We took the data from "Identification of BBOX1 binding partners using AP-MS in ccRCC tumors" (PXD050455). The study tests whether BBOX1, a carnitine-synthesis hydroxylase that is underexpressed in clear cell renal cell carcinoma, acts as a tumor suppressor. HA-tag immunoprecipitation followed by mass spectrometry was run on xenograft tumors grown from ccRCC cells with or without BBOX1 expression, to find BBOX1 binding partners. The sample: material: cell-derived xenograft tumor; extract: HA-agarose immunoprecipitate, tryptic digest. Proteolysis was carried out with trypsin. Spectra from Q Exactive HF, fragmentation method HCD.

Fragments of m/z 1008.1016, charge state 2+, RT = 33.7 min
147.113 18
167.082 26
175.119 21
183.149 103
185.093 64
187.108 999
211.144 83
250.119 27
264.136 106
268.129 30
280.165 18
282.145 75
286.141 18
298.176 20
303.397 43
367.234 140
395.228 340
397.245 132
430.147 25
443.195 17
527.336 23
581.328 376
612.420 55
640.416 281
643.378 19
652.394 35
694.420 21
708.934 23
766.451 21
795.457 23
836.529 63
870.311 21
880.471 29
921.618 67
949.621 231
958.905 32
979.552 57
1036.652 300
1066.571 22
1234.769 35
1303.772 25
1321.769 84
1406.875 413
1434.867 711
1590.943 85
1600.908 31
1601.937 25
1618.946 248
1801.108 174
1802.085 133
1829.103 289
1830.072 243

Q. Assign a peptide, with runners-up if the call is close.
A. RLGSLLPVLSPTSLPSPLPA
How sure: 99%

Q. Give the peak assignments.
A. [(187.108, "y2+"), (397.245, "y4+"), (581.328, "y6+"), (694.420, "y7+"), (979.552, "y10+"), (1066.571, "y11+"), (1601.937, "y16+"), (527.336, "b5+"), (640.416, "b6+"), (836.529, "b8+"), (949.621, "b9+"), (1036.652, "b10+"), (1234.769, "b12+"), (1321.769, "b13+"), (1434.867, "b14+"), (766.451, "b15++"), (1618.946, "b16+"), (1829.103, "b18+"), (1303.772, "b13-H2O+"), (652.394, "b13-H2O++"), (708.934, "b14-H2O++"), (612.420, "a6+"), (1406.875, "a14+"), (167.082, "internal-SP-H2O"), (183.149, "internal-LP-CO"), (185.093, "internal-SP"), (211.144, "internal-LP"), (264.136, "internal-PSP-H2O"), (268.129, "internal-SPT-H2O"), (280.165, "internal-LSP-H2O"), (282.145, "internal-PSP"), (286.141, "internal-SPT"), (298.176, "internal-LSP"), (395.228, "internal-LPSP")]